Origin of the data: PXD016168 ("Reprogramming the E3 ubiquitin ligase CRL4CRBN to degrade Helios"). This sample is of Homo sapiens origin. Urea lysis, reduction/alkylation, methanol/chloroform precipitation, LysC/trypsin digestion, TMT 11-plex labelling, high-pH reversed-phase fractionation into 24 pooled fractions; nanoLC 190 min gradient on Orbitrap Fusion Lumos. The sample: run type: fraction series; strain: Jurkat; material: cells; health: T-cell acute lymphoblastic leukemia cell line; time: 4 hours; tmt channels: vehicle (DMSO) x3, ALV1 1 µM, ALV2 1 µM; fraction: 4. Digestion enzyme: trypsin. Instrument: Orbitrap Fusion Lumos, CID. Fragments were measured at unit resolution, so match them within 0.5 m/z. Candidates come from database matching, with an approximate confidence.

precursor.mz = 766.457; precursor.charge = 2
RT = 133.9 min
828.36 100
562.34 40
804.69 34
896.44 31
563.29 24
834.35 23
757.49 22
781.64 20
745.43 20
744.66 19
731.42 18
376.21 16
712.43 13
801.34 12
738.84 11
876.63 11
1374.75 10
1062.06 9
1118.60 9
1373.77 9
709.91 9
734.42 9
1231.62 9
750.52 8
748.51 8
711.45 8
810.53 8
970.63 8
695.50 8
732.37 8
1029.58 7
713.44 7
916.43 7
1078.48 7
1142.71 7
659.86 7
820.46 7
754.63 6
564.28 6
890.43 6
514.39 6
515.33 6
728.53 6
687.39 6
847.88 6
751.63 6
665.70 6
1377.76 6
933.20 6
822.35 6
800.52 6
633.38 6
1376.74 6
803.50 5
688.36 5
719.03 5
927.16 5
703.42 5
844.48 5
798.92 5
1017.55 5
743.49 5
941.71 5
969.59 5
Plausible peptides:
  (+229.16)-LAAMANNLQK(+229.16), 70%
Observed mass: 1530.899 Da
Labelled peaks:
m/z 828.36: y5-NH3
m/z 757.49: p-H2O++
m/z 731.42: y4
m/z 376.21: y1
m/z 801.34: b6
m/z 1118.60: y8
m/z 732.37: y4 13C
m/z 1029.58: y7-H2O
m/z 916.43: y6
m/z 687.39: b5